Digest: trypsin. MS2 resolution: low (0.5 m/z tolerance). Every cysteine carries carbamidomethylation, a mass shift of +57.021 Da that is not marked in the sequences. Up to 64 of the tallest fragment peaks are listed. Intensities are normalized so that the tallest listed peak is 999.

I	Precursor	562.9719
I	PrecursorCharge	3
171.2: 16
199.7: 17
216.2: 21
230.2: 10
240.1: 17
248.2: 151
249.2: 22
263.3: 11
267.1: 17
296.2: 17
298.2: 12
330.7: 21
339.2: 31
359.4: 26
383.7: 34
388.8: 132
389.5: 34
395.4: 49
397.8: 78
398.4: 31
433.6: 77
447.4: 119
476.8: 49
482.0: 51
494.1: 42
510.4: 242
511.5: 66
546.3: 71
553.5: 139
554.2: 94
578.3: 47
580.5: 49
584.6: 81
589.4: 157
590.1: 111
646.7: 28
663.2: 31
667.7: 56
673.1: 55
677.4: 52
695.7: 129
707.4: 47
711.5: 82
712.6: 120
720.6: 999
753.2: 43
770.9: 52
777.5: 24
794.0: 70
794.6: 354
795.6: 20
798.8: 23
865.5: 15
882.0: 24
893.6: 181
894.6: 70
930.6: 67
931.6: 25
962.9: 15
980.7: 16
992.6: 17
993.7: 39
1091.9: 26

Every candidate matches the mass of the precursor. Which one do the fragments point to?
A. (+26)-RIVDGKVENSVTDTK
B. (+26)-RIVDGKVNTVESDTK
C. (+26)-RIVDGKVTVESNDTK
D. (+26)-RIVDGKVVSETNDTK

D: (+26)-RIVDGKVVSETNDTK. Matches (b and y ions) = 16 for A, 17 for B, 17 for C and 20 for D.

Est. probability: 0.85
What each peak is:
720.6  b13(2+)
794.6  b7 or y7
510.4  b4
893.6  b8 or y8
589.4  y11(2+)
248.2  y2
388.8  b7-H2O(2+) or y7-H2O(2+)
695.7  b6
447.4  y8(2+) or b8(2+)
711.5  b13-H2O(2+)
511.5  b4 13C
395.4  b3
578.3  y5
707.4  y6
753.2  y14(2+)
663.2  b12(2+)
992.6  y9
980.7  b9